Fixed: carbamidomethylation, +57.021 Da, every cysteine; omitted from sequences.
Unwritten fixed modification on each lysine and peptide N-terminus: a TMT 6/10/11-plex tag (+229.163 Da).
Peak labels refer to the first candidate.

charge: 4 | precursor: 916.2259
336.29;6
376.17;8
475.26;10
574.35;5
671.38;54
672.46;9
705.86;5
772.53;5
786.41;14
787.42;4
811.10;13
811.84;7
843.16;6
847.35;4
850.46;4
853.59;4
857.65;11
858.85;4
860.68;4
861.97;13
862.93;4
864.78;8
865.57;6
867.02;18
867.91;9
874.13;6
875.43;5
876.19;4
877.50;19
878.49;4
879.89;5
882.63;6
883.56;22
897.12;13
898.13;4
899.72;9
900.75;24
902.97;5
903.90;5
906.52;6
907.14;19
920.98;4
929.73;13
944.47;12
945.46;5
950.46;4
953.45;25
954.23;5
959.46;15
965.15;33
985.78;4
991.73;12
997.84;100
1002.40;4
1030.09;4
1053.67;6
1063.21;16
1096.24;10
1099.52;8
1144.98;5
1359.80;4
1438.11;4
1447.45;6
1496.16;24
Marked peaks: 376.17 y1 +K, 475.26 y2 +V, 574.35 y3 +V, 671.38 y4 +P, 336.29 y4 2+, 786.41 y5 +D, 857.65 y6 +A, 944.47 y7 +S, 899.72 y15 2+, 875.43 b9 2+, 1359.80 b18 2+, 959.46 b20 3+ +SA, 1063.21 b23 3+ +DPV, 1447.45 b21-H3PO4 2+, 965.15 b21-H3PO4 3+, 997.84 b21 3+ or b22-H3PO4 3+, 1496.16 b21 2+ or b22-H3PO4 2+, 672.46 y4 isotope, 787.42 y5 isotope, 945.46 y7 isotope
Putative IDs: {"EKEEETKTSNGDLSDS(ph)TVSADPVVK": "long shot", "EKEEETKTSNGDLS(ph)DSTVSADPVVK": "long shot", "EKEEETKTSNGDLSDST(ph)VSADPVVK": "long shot", "EKEEETKTS(ph)NGDLSDSTVSADPVVK": "long shot"}
From protein: WASH complex subunit 4 (WASHC4, Q2M389)
Location: 1149-1173
Protein's organism: Homo sapiens
Neutral mass: 3660.874 Da

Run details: Sample organism: Homo sapiens. The sample: material: liver biopsy; clinical group: chronic hepatitis C virus infection; treatment: before and after direct-acting antiviral therapy mixed in TMT plex. Which instrument? Orbitrap Fusion. Fragment masses are of low resolution, good to about 0.5 m/z.